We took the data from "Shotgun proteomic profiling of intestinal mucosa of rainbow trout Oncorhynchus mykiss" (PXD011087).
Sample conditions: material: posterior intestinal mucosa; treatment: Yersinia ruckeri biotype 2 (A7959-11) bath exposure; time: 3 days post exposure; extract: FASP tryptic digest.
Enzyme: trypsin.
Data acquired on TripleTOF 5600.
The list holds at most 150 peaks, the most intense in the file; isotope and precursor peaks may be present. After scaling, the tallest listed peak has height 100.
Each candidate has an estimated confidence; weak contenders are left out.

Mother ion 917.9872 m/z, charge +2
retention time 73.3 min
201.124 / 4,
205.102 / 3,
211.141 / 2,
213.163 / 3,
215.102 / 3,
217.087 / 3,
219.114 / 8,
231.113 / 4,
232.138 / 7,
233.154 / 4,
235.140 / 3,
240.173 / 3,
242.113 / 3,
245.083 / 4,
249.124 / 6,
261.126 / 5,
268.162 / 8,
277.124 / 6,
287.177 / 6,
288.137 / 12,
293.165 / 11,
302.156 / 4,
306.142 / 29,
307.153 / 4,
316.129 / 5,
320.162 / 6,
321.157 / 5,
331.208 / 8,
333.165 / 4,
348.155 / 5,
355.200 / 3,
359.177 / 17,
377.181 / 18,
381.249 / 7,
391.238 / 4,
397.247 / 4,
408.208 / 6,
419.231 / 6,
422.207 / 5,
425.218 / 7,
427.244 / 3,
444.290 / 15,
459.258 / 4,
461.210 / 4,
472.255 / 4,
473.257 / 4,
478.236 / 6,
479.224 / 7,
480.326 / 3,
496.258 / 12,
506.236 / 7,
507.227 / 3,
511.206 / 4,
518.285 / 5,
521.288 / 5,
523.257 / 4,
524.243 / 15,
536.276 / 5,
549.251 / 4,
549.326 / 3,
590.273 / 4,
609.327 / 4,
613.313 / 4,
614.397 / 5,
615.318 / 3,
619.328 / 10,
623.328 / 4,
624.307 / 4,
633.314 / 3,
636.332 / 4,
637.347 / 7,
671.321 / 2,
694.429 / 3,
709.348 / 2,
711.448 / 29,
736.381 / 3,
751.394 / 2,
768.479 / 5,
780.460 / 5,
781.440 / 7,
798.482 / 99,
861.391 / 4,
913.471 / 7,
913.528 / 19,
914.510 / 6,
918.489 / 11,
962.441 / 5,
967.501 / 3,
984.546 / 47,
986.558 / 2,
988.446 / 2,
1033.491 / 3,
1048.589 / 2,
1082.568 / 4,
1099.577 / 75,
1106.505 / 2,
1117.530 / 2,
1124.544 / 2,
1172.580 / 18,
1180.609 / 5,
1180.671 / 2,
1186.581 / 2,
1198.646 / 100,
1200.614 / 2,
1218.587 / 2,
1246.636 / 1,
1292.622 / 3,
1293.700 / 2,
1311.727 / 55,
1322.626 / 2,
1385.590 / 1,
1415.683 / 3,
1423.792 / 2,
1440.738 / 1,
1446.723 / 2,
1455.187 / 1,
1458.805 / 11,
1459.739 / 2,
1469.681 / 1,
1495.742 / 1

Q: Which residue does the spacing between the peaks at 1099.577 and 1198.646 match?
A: Delta = 99.069; match: valine (V) (residue mass 99.068).

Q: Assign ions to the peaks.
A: 232.14 -> y2 | 331.21 -> y3 | 444.29 -> y4 | 614.40 -> y6 | 711.45 -> y7 | 798.48 -> y8 | 913.53 -> y9 | 984.55 -> y10 | 1099.58 -> y11 | 1198.65 -> y12 | 1311.73 -> y13 | 1458.81 -> y14 | 219.11 -> b2 | 320.16 -> b3 | 377.18 -> b4 | 524.24 -> b5 | 1124.54 -> b11 | 694.43 -> y7-NH3 | 780.46 -> y8-H2O | 781.44 -> y8-NH3 | 967.50 -> y10-NH3 | 1082.57 -> y11-NH3 | 1180.61 -> y12-H2O | 1293.70 -> y13-H2O | 302.16 -> b3-H2O | 359.18 -> b4-H2O | 506.24 -> b5-H2O | 619.33 -> b6-H2O | 1106.51 -> b11-H2O | 496.26 -> a5 | 215.10 -> internal VD | 231.11 -> internal FT-H2O | 242.11 -> internal SPG | 249.12 -> internal FT | 306.14 -> internal FTG | 355.20 -> internal SPGI | 381.25 -> internal PGIL | 419.23 -> internal TGFI

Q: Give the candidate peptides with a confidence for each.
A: {"AFTGFIVDADSPGILVGR": "99%"}

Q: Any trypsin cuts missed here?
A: Zero missed sites.

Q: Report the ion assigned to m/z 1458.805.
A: Ion y14 is the peak at m/z 1458.805: the last 14 residues (FIVDADSPGILVGR), charge 1+.

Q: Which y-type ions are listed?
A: y2, y3, y4, y6, y7, y8, y9, y10, y11, y12, y13 and y14.